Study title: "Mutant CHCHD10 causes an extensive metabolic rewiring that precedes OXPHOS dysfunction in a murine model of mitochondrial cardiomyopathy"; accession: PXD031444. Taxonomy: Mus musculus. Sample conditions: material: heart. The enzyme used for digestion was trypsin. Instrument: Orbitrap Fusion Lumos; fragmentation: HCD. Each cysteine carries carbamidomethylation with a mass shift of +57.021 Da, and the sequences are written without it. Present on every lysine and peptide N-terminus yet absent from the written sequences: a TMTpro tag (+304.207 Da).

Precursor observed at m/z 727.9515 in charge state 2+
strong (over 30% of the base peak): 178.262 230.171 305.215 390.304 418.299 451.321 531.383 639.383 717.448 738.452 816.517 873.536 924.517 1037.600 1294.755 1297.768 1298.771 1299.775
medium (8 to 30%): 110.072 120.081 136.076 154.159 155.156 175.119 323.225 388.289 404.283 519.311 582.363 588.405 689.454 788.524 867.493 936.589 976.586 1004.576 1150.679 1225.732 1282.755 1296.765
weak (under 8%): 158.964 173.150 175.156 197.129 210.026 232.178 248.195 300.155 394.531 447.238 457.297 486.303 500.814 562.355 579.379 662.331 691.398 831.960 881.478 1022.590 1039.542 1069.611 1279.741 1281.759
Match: ILGEVGMK - confident
Elemental formula: C53[13C]14H117N11[15N]4O17S; Error: +4.2 ppm; Explained intensity: 55%; Cleavages seen: 7 of 7; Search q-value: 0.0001; Protein: Peroxidasin homolog (Pxdn, Q3UQ28); Location: 1035-1042; Species: Mus musculus; Observed mass: 1453.888 Da; Order not fixed by the main ion series: none
Annotation:
300.155,LGE internal
305.215,intact tag
390.304,a1
418.299,b1
451.321,y1
531.383,b2
582.363,y2
588.405,b3
639.383,y3
689.454,a4
717.448,b4
738.452,y4
788.524,a5
816.517,b5
867.493,y5
873.536,b6
924.517,y6
976.586,a7
1004.576,b7
1037.600,y7